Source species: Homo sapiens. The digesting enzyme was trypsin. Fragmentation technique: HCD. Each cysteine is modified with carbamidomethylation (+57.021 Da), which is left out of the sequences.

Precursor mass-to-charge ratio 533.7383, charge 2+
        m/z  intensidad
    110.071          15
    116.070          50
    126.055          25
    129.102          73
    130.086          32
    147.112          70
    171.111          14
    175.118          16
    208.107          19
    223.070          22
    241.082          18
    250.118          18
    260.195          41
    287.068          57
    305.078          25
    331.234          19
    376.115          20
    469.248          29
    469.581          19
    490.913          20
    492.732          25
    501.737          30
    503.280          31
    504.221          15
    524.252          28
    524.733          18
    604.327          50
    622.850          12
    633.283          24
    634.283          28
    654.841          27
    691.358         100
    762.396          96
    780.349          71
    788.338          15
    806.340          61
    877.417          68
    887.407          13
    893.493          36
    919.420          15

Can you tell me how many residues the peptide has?
10 residues.

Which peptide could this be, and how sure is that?
[Acetyl]-M[Oxidation]DASTGDAIK, probability 99%

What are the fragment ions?
147.112 -> y1; 260.195 -> y2; 331.234 -> y3; 503.280 -> y5; 604.327 -> y6; 691.358 -> y7; 762.396 -> y8; 877.417 -> y9; 305.078 -> b2; 376.115 -> b3; 129.102 -> y1-H2O; 130.086 -> y1-NH3; 241.082 -> b2-CH4SO; 287.068 -> b2-H2O; 501.737 -> p-CH4SO++; 524.733 -> p-H2O++

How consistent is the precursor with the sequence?
A theoretical m/z of 533.7397 puts the error at -2.6 ppm.

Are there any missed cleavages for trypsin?
No missed sites.

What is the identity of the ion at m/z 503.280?
The peak at m/z 503.280 belongs to y5, i.e. the last 5 residues (GDAIK), charge 1+.